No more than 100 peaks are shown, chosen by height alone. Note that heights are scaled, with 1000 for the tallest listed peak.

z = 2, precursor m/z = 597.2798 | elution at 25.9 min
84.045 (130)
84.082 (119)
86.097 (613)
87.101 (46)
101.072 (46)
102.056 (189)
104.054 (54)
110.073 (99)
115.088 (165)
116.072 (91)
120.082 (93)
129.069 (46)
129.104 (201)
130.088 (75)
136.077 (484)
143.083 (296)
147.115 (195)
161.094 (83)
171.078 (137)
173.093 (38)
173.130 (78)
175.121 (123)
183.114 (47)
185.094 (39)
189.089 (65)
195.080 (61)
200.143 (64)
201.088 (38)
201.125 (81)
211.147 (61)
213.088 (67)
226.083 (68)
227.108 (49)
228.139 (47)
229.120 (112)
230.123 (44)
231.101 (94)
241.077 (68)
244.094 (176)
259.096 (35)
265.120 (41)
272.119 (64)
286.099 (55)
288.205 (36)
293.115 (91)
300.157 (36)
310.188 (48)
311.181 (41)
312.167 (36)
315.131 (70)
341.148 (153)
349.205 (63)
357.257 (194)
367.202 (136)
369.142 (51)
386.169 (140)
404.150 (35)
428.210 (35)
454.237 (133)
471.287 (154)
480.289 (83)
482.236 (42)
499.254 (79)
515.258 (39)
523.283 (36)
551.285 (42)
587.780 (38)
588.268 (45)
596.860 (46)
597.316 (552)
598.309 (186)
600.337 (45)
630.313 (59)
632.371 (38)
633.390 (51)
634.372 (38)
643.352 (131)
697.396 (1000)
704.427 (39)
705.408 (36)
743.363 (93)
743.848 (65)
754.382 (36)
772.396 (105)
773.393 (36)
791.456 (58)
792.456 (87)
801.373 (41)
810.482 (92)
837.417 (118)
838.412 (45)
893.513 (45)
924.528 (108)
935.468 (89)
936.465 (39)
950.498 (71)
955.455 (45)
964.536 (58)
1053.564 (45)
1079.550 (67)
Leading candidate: EEYEYLGYK
How sure: highly likely
Alternatives: nothing close
Formula: C56H76N10O19 | Monoisotopic mass: 1192.5288 Da | Precursor mass error: +13.6 ppm | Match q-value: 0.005 | Source protein: Prolyl 3-hydroxylase 2 (P3H2, Q8IVL5) | Observed mass: 1192.545 Da | Termini: one end was not made by the enzyme | Order not fixed by the main ion series: G7-Y8
Peak annotations:
147.115: y1
367.202: y3
480.289: y4
643.352: y5
772.396: y6
935.468: y7
259.096: b2
129.104: y1-H2O
130.088: y1-NH3
754.382: y6-H2O
404.150: b3-H2O
102.056: a1
231.101: a2
588.268: parent-H2O^2+
84.045: imm(E-H2O)
84.082: imm(K-NH3)
86.097: imm(L/I)
136.077: imm(Y)
87.101: imm(L/I) isotope
773.393: y6 isotope
936.465: y7 isotope

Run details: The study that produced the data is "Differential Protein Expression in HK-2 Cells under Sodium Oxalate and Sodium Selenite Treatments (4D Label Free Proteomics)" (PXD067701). Source organism: Homo sapiens. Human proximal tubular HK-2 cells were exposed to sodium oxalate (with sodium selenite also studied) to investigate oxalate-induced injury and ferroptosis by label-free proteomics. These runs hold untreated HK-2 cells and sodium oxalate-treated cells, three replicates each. The sample: strain: HK-2; material: cells. Digestion protease: trypsin. Setup: Q Exactive, HCD.